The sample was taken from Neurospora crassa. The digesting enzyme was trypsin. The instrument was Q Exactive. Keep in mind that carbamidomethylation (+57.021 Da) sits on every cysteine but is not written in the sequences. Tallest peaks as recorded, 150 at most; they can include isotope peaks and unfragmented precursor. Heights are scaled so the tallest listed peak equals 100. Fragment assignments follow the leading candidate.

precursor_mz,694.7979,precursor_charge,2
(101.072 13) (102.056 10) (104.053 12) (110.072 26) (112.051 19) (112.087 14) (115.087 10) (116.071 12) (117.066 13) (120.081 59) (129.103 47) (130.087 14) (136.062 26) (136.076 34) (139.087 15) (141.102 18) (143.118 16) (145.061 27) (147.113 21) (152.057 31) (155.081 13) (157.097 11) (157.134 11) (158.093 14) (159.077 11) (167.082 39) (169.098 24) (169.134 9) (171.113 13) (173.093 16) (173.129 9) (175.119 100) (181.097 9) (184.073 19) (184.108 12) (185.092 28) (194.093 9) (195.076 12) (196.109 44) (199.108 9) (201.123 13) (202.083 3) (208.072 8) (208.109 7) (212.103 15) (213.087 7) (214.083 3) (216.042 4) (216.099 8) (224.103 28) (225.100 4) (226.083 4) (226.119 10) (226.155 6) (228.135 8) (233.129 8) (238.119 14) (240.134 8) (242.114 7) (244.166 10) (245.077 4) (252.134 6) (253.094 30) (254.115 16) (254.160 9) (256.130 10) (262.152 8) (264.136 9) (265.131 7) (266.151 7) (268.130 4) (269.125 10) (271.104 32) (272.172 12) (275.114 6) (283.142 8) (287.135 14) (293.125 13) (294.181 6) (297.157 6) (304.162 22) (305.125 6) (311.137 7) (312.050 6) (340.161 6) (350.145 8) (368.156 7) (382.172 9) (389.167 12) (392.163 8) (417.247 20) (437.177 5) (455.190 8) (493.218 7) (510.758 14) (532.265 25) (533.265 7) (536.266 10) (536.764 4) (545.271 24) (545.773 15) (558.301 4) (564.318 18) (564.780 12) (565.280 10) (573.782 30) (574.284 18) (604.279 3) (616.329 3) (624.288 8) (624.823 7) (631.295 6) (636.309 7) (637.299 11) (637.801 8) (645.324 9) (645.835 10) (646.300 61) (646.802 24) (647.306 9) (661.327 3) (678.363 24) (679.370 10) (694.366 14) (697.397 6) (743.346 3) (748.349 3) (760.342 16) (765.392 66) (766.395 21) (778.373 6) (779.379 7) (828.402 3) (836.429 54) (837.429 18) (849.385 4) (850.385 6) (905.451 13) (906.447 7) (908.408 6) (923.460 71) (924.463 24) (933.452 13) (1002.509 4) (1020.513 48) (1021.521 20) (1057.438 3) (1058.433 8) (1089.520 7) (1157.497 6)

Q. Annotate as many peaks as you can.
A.
175.12 y1
304.16 y2
417.25 y3
564.32 y4
678.36 y5
765.39 y6
836.43 y7
923.46 y8
1020.51 y9
510.76 y9++
145.06 b2
202.08 b3
158.09 y1-NH3
287.14 y2-NH3
661.33 y5-NH3
905.45 y8-H2O
1002.51 y9-H2O
545.27 y10-H3PO4++
573.78 y11-H3PO4++
184.07 b3-H2O
271.10 b4-H3PO4
368.16 b5-H3PO4
455.19 b6-H3PO4
117.07 a2
238.12 internal PSA-H2O
256.13 internal PSA
102.06 imm E
112.09 imm R-NH3
120.08 imm F
545.77 y10-H3PO4++ iso1
574.28 y11-H3PO4++ iso1
679.37 y5 iso1
766.40 y6 iso1
837.43 y7 iso1
906.45 y8-H2O iso1
924.46 y8 iso1
1021.52 y9 iso1

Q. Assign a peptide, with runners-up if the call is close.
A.
1. GSGS[Phospho]PSASNFLER (prob. 99%)

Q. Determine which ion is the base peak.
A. m/z 175.119, ion y1, the last residue (R), charge 1+.

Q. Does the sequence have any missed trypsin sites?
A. Count: 0.